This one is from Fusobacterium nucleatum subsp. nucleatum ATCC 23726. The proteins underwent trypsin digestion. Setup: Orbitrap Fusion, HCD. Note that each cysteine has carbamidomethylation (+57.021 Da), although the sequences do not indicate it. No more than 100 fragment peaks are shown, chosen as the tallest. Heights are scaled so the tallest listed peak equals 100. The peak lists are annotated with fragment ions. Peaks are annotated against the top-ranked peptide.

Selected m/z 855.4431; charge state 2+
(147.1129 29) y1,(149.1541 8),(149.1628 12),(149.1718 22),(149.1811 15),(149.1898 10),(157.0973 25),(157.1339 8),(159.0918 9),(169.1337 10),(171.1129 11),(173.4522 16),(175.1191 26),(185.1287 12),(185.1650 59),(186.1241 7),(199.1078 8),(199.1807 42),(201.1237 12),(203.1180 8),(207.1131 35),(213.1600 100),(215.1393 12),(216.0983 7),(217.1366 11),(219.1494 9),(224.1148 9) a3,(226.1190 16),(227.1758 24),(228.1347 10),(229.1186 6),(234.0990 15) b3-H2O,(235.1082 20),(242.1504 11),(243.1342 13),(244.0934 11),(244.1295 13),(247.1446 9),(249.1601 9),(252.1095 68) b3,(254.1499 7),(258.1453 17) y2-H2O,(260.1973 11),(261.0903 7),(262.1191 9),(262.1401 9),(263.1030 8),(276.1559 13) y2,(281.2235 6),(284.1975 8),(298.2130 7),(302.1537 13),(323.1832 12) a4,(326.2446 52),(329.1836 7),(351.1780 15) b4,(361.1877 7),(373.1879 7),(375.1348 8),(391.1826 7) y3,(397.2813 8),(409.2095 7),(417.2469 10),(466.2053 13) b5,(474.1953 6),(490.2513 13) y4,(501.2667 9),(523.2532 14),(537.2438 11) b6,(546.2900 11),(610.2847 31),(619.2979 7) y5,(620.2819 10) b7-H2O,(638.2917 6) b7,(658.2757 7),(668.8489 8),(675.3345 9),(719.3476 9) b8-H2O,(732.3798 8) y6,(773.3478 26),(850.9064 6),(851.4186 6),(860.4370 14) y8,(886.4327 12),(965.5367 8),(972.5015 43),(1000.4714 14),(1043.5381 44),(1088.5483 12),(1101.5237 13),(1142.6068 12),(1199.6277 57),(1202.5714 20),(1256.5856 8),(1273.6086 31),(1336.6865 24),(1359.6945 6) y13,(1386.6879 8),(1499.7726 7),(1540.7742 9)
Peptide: GGHVDATVLGALEVDEK, 99%
PTMs: none | Formula: C73H120N20O27 | Calculated monoisotopic mass: 1708.8632 Da | Precursor mass error: +4.9 ppm | Explained intensity: 18% | Backbone bonds with an ion: 12 of 16 | Organism: Fusobacterium nucleatum | Measured neutral mass: 1708.872 Da
Likely also present: GVSFMENVCGFHGVAPTVEELER (3+, m/z 855.41): 157.0973 b2, 175.1191 y1, 244.1295 b3, 417.2469 y3, 546.2900 y4, 675.3345 y5, 972.5015 y8, 1043.5381 y9, 1142.6068 y10, 1199.6277 y11, 1336.6865 y12, 1540.7742 y14